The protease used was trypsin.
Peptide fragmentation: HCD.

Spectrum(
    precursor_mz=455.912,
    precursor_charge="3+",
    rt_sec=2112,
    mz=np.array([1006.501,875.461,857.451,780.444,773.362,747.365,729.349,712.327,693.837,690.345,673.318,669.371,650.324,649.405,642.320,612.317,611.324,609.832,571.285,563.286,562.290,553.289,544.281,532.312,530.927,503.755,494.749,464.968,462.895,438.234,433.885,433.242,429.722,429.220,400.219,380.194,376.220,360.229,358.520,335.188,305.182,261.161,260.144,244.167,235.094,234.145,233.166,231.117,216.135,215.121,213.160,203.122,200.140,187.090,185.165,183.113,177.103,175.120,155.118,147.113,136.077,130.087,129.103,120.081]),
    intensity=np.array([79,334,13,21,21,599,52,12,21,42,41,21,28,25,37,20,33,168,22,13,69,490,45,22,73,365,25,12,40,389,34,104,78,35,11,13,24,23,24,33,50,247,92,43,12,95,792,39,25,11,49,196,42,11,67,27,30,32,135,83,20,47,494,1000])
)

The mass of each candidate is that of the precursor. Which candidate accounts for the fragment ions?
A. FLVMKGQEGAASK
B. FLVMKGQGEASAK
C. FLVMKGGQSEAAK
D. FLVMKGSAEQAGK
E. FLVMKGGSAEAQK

Final answer: A, FLVMKGQEGAASK.

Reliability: 0.99
Peak identities: F immonium 120.081 | y1-H2O 129.103 | y1-NH3 130.087 | y1 147.113 | LV-CO internal 185.165 | VM-CO internal 203.122 | LV internal 213.160 | y2-H2O 216.135 | VM internal 231.117 | a2 233.166 | y2 234.145 | MK internal 260.144 | b2 261.161 | y3 305.182 | b3 360.229 | y4 376.220 | y9-NH3²⁺ 429.722 | y5 433.242 | y9²⁺ 438.234 | y10-H2O²⁺ 494.749 | y10²⁺ 503.755 | y11²⁺ 553.289 | y6 562.290 | y12²⁺ 609.832 | y7-NH3 673.318 | y7 690.345 | y8-H2O 729.349 | y8 747.365 | y9-H2O 857.451 | y9 875.461 | y10 1006.501